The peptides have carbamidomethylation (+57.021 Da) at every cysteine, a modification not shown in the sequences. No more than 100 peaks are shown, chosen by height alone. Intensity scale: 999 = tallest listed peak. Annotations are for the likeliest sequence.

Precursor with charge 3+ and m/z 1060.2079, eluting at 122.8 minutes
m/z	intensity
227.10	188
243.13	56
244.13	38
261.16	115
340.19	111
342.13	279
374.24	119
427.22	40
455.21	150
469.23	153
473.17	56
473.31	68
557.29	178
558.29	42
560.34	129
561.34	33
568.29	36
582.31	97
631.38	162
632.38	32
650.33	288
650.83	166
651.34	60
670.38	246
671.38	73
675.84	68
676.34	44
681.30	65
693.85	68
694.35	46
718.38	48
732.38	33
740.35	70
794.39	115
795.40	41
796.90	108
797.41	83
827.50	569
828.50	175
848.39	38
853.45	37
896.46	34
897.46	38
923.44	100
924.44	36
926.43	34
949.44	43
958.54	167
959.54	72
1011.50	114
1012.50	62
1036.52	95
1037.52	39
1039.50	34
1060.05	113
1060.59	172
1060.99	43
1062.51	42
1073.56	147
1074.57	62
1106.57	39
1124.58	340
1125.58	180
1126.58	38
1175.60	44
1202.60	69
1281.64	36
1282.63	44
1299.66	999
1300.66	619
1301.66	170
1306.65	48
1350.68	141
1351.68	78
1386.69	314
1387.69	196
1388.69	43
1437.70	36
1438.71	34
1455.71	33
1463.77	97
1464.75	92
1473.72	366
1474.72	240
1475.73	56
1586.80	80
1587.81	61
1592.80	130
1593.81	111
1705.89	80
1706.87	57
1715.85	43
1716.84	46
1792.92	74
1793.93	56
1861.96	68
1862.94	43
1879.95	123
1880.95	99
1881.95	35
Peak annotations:
- 1299.66: y12
- 1300.66: y12 M+1
- 827.50: y8
- 1473.72: y14
- 1124.58: b10
- 1386.69: y13
- 650.33: y12 2+
- 342.13: int(PED)
- 670.38: b6
- 1474.72: y14 M+1
- 1387.69: y13 M+1
- 227.10: int(PE)
- 1125.58: b10 M+1
- 557.29: b5
- 828.50: y8 M+1
- 1301.66: y12 M+2
- 958.54: y9
- 650.83: y12 2+ M+1
- 631.38: y6
- 469.23: int(ELPE)
- 455.21: int(LPED)
- 1073.56: y10
- 1350.68: b12
- 1592.80: b14
- 560.34: y5
- 1879.95: b17
- 374.24: y3
- 261.16: y2
- 1011.50: b9
- 340.19: int(ELP)
- 1593.81: b14 M+1
- 796.90: b14 2+
- 1880.95: b17 M+1
- 1463.77: b13
- 582.31: int(PEIEL)
- 797.41: b14 2+ M+1
- 1705.89: b15
- 1586.80: y15
- 1351.68: b12 M+1
- 1792.92: b16
- 671.38: b6 M+1
- 959.54: y9 M+1
- 1202.60: y11
- 473.31: y4
- 675.84: b12 2+
- 693.85: y13 2+
- 681.30: int(PEDLPE)
- 1074.57: y10 M+1
- 1012.50: b9 M+1
- 1587.81: y15 M+1
- 651.34: y12 2+ M+2
- 473.17: int(PEDM)
- 1793.93: b16 M+1
- 243.13: int(EL)
- 1475.73: y14 M+2
- 1716.84: y16 M+1
- 694.35: y13 2+ M+1
- 676.34: b12 2+ M+1
- 1282.63: y12-NH3
- 1715.85: y16
- 1388.69: y13 M+2
- 558.29: b5 M+1
- 1106.57: b10-H2O
- 1126.58: b10 M+2
- 244.13: y2-NH3
- 897.46: b8 M+1
- 853.45: b15 2+
- 1281.64: y12-H2O
- 1881.95: b17 M+2
- 896.46: b8
- 732.38: b13 2+
- 1455.71: y14-H2O
- 561.34: y5 M+1
- 632.38: y6 M+1
Interpretation: LKEGELPEDLPEIELSSPEDMPVASVLNK (99%)
Mass error: +0.5 ppm | Backbone bonds with an ion: 20 of 28 | From protein: Tyrosine--tRNA ligase 2 (tyrS2, Q9I5Q3) | Residues: 316-344 | Species: Pseudomonas aeruginosa

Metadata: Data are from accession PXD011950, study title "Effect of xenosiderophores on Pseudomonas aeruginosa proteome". The sample was sourced from Pseudomonas aeruginosa PAO1. Experimental condition: strain: PAO1; material: cell lysate; medium: iron-starvation medium. Proteolysis was carried out with trypsin. Data were collected on Q Exactive.